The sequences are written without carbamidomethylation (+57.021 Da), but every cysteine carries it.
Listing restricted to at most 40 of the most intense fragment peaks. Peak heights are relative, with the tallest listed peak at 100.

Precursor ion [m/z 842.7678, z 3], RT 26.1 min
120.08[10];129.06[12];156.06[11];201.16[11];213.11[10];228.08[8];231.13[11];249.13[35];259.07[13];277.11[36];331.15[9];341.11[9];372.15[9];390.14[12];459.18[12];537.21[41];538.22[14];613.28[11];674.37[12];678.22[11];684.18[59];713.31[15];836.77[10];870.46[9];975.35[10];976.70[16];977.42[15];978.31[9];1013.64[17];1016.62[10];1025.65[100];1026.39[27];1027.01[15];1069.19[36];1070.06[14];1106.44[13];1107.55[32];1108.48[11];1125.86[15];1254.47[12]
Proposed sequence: EFLSPPANHGQLLFTSLHPVQGH
Confidence in the match: secure, 99%
Mods: none
Elemental formula: C116H172N32O32
Precursor mass error: +0.0 ppm
Intensity explained: 68%
Bonds covered: 10 of 22
Species: Drosophila melanogaster
Neutral mass: 2525.282 Da
Peptide ends: one end was not made by the enzyme
Fragment annotation: 156.06 is y1 | 213.11 is y2 | 341.11 is y3 | 537.21 is y5 | 674.37 is y6 | 977.42 is y18^2 | 1025.65 is y19^2 | 684.18 is y19^3 | 1069.19 is y20^2 | 713.31 is y20^3 | 1125.86 is y21^2 | 277.11 is b2 | 390.14 is b3 | 870.46 is b16^2 | 1016.62 is y19-H2O^2 | 259.07 is b2-H2O | 372.15 is b3-H2O | 459.18 is b4-H2O | 249.13 is a2 | 975.35 is y9 or b9-H2O | 836.77 is parent-H2O^3 | 120.08 is Imm-F | 538.22 is y5+i

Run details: The study's record names Drosophila melanogaster and Homo sapiens. Experimental condition: strain: S2. Peptides were generated by digestion with trypsin. The peptides were measured on Orbitrap Fusion. The fragment scans are low resolution (about ±0.5 m/z).